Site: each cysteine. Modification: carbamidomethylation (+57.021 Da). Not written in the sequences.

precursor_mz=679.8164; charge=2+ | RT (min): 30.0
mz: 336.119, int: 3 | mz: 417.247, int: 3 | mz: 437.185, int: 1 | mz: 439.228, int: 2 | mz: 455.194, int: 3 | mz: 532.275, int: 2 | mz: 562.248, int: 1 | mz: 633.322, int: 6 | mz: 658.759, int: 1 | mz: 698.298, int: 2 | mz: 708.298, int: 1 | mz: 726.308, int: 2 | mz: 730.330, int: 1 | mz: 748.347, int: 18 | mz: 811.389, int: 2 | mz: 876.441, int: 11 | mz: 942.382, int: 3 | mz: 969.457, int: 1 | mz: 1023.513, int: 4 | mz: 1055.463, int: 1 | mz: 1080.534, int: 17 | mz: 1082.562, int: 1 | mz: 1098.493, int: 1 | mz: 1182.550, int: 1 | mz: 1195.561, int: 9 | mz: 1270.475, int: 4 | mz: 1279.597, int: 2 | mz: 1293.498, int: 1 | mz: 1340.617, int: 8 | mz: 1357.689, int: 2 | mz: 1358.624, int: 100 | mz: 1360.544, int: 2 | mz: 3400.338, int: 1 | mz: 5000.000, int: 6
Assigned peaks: 417.247 -> y3, 532.275 -> y4, 633.322 -> y5, 748.347 -> y6, 876.441 -> y7, 1023.513 -> y8, 1080.534 -> y9, 1195.561 -> y10, 336.119 -> b3, 726.308 -> b6, 942.382 -> b8, 1055.463 -> b9, 730.330 -> y6-H2O, 708.298 -> b6-H2O, 1358.624 -> precursor
Best candidate: YDGFKDTDIER
Confidence: 0.99
Mods: none
Molecular formula: C59H87N15O22
Monoisotopic mass: 1357.6150 Da
Explained intensity: 81%
Bond coverage: 9 of 10
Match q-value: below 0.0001
Measured neutral mass: 1357.618 Da
Residues the ladder does not order: E10-R11

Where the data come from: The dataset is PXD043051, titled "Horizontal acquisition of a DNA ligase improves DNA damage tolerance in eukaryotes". The sample originates from Adineta vaga. Conditions of this sample: material: whole animal soluble protein extract. Cleavage enzyme: trypsin. Instrument = timsTOF Pro.